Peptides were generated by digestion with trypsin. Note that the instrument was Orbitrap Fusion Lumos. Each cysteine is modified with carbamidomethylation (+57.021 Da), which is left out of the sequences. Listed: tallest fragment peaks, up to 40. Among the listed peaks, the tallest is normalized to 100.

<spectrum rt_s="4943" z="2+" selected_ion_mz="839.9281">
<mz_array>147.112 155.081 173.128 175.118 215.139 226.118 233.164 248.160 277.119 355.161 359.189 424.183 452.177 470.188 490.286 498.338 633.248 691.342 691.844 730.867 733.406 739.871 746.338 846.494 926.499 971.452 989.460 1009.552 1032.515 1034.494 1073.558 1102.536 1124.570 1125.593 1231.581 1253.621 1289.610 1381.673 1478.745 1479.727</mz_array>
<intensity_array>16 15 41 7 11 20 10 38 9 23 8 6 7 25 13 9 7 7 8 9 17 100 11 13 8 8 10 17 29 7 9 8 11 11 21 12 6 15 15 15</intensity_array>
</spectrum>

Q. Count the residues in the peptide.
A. 15 residues.

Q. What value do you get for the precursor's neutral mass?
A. First m/z − 1.00728, then × 2: 1677.842 Da.

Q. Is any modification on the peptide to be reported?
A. No, none to report.

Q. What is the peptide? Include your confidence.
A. {"SLPGAEDYIKDLETK": "high"}

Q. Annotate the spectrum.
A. 147.112 y1, 155.081 int PG, 173.128 a2, 226.118 int PGA, 248.160 y2, 355.161 int PGAE, 359.189 y3-H2O, 470.188 int PGAED, 490.286 y4, 633.248 int PGAEDY, 691.342 y12^2, 691.844 y12^2 13C, 730.867 y13-H2O^2, 733.406 y6, 739.871 y13^2, 846.494 y7, 1009.552 y8, 1124.570 y9, 1253.621 y10, 1381.673 y12, 1478.745 y13

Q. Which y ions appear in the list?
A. y1, y2, y4, y6, y7, y8, y9, y10, y12 and y13.

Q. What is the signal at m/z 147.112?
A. The peak at m/z 147.112 belongs to y1, i.e. the last residue (K), charge 1+.

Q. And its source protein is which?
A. Cartilage-associated protein (CRTAP, O75718), residues 190 to 204.

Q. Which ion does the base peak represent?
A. The annotation at m/z 739.871 is y13^2, which stands for the last 13 residues (PGAEDYIKDLETK), charge 2+.